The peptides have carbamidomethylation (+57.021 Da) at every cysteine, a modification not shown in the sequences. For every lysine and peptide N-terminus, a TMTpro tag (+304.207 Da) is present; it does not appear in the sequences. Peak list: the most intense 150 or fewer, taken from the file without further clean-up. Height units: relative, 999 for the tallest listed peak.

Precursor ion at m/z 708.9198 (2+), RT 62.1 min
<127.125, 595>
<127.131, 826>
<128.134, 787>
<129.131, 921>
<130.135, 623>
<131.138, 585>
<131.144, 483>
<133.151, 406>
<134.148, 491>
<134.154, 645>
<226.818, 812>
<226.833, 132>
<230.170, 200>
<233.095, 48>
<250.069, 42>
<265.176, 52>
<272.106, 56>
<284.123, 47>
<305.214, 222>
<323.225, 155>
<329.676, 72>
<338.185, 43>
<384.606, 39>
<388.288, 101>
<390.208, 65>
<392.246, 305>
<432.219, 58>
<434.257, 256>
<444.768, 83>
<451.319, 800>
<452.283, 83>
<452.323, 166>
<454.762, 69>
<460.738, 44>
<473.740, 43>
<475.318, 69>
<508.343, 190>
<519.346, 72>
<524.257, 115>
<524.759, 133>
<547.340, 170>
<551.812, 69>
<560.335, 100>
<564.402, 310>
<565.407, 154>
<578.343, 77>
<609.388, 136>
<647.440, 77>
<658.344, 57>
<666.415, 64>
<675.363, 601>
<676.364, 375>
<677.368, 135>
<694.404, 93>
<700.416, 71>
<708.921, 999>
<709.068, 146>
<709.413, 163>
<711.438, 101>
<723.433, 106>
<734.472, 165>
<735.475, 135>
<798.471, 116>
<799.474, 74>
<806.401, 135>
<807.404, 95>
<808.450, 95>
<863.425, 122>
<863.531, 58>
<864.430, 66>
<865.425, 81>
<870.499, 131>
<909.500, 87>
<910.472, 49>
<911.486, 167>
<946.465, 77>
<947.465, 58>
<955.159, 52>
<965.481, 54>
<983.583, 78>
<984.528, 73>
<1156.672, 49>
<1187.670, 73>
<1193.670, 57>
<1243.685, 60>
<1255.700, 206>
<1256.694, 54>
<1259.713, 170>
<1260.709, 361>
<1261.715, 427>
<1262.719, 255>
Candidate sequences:
#1 ELFNTGK (99%)
Theoretical neutral mass: 1415.8270 Da | Precursor error: -1.3 ppm | Bonds covered: 6 of 6 | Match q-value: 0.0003 | Protein match: Uncharacterized protein (Bd2805, Q6MJH2) | Organism: Bdellovibrio bacteriovorus | Order not shown by the fragments: none
Assignments: y1 (451.32), y2 (508.34), y3 (609.39), y4 (723.43), y5 (870.50), y6 (983.58), b1 (434.26), b2 (547.34), b3 (694.40), b4 (808.45), b5 (909.50), a2 (519.35), a3 (666.42), prec(2+) (708.92), tag ion (305.21), tag reporter (127.13), tag reporter (127.13), tag reporter (128.13), tag reporter (129.13), tag reporter (130.14), tag reporter (131.14), tag reporter (131.14), tag reporter (133.15), tag reporter (134.15), tag reporter (134.15), y1+i (452.32)
Probable second peptide in the scan: SPADMGTTMQSM(ox)LK (3+, m/z 708.03): b3 (560.34), y2 (564.40), b4 (675.36), y3 (711.44), y4 (798.47), b5 (806.40), b6 (863.43)

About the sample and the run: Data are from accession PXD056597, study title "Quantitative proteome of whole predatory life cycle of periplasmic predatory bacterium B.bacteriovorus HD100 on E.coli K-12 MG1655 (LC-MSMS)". Sample origin: Bdellovibrio bacteriovorus HD100. Sample details: strain: HD100 and K-12 MG1655; material: cell pellet; genotype: wild type; medium: Ca/HEPES buffer. Protease: trypsin. The mass spectrometer used for acquisition was Orbitrap Fusion Lumos.